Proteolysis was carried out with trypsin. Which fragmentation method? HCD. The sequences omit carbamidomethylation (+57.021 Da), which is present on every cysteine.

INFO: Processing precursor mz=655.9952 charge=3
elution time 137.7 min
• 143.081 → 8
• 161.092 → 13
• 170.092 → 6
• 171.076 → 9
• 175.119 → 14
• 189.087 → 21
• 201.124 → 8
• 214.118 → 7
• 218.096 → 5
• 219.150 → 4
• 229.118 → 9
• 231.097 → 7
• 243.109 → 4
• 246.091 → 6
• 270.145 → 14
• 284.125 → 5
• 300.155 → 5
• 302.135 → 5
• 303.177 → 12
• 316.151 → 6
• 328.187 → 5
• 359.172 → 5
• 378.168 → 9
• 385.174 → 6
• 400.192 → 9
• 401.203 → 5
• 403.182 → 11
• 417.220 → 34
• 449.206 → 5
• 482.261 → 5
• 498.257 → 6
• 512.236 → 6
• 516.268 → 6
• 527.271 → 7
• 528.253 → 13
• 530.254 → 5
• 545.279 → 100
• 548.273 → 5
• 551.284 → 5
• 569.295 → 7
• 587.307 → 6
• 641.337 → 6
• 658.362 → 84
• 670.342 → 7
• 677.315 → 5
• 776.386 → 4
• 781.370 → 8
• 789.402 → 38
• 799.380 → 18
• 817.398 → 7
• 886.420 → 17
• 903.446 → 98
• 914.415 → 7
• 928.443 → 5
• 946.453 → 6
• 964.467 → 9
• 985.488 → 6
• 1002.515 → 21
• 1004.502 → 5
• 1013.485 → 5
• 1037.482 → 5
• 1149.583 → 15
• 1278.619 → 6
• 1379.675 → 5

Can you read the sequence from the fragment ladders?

A precursor at m/z 655.9952 with charge 3+ means a neutral mass of 1964.964 Da.

Series: y; read from: C-terminus; start: water plus a proton (19.018):
y1 175.119: +156.101 = R
y2 303.177: +128.058 = Q
y3 417.220: +114.043 = N
y4 545.279: +128.059 = Q
y5 658.362: +113.083 = L/I
y6 789.402: +131.040 = M
y7 903.446: +114.044 = N
y8 1002.515: +99.069 = V
y9 1149.583: +147.068 = F
y10 1278.619: +129.036 = E
y11 1379.675: +101.056 = T
From the last y ion to the whole peptide (MH+): 586.30 = a gap that this step does not resolve

b series | from N-terminus | start H+ (1.007):
b2 189.087: +188.080 = possibly G + M, or S + T (order not shown)
b4 403.182: +214.095 = possibly D + V (order not shown)
b5 516.268: +113.086 = L/I
b6 587.307: +71.039 = A
b8 817.398: +230.091 = possibly E + T, or M + V (order not shown)
b9 964.467: +147.069 = F

What the steps support is (188.080 Da)(214.095 Da)LATEFVNMLQNQR; they leave the rest open. Each L may be isoleucine.

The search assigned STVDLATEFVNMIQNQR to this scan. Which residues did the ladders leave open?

ST accounts for the 188.080 gap (calc. 188.080).
VD accounts for the 214.095 gap (calc. 214.095).
Its calculated mass is 1964.963 Da, and the precursor gives 1964.964.

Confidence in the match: high
Peak labels: 161.092: a2; 171.076: b2-18; 175.119: y1; 189.087: b2; 201.124: internal TV; 214.118: internal VN; 218.096: internal NM-28; 229.118: internal DL; 231.097: internal TE; 243.109: internal QN; 246.091: internal NM; 270.145: b3-18; 284.125: internal ATE-18; 300.155: internal DLA; 302.135: internal ATE; 303.177: y2; 316.151: internal TVD; 328.187: internal VDL; 359.172: internal NMI; 378.168: internal TEF; 385.174: b4-18; 400.192: y3-17; 401.203: internal DLAT; 403.182: b4; 417.220: y3; 449.206: internal ATEF; 498.257: b5-18; 516.268: b5; 527.271: y4-18; 528.253: y4-17; 545.279: y4; 569.295: b6-18; 587.307: b6; 641.337: y5-17; 658.362: y5; 670.342: b7-18; 789.402: y6; 799.380: b8-18; 817.398: b8; 886.420: y7-17; 903.446: y7; 946.453: b9-18; 964.467: b9; 985.488: y8-17; 1002.515: y8; 1149.583: y9; 1278.619: y10; 1379.675: y11